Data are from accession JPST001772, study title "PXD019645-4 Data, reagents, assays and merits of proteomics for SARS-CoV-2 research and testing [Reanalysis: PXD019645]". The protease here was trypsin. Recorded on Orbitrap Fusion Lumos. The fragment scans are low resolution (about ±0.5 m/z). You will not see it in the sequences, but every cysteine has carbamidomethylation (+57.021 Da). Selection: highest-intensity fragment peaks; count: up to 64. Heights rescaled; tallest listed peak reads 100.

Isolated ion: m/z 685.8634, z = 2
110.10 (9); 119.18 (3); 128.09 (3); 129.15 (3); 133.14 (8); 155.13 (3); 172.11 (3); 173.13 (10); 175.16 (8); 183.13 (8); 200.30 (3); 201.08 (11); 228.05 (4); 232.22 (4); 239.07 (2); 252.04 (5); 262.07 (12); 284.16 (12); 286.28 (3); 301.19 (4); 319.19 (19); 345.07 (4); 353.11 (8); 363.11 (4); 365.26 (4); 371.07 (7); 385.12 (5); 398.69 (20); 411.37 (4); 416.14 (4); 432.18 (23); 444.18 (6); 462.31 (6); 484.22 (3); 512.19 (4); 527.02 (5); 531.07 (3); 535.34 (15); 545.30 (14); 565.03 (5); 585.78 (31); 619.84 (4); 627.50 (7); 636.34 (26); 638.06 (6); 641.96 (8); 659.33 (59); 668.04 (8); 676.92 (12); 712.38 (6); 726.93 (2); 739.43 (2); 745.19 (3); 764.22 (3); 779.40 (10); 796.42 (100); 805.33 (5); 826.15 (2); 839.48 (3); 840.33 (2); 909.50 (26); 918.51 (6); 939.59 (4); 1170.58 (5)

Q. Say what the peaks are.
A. immonium H 110.10, a2+ 173.13, y1+ 175.16, b2-H2O+ 183.13, b2+ 201.08, y2+ 232.22, b3-H2O+ 284.16, y3-H2O+ 301.19, y3+ 319.19, y7++ 398.69, y4+ 432.18, b4-H2O+ 444.18, b4+ 462.31, y9++ 535.34, y5+ 545.30, y10++ 585.78, y11++ 636.34, y6+ 659.33, precursor-H2O++ 676.92, b6+ 712.38, y7-NH3+ 779.40, y7+ 796.42, y8+ 909.50, y10+ 1170.58

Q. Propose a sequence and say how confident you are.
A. VTTCIHNILSGR
Estimated probability: 0.99

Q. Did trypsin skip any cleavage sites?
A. Zero.

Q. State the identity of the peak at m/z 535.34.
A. m/z 535.34 is labelled y9++, which refers to the last 9 residues (CIHNILSGR), charge 2+.